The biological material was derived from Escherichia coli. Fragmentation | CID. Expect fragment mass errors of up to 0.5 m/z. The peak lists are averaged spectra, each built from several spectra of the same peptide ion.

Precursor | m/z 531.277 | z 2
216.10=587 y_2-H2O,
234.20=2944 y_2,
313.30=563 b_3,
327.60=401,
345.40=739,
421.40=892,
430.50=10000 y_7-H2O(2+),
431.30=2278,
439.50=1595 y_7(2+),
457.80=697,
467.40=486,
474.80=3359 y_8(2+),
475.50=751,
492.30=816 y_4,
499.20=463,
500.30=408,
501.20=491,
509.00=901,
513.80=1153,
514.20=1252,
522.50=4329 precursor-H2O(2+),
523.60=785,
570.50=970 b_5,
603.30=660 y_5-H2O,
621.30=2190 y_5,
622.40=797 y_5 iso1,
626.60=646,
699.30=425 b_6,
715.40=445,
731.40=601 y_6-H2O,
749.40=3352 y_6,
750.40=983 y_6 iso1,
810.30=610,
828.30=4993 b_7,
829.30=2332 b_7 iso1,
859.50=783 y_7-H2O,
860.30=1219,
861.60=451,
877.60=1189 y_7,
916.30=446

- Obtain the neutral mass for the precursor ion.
  1060.539 Da [(m/z − 1.00728) × 2].

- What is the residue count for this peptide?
  9 residues long.

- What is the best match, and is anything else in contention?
  LAQKEEESK
Confidence in the match: 99%
Other contenders: -

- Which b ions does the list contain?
  b3, b5, b6 and b7.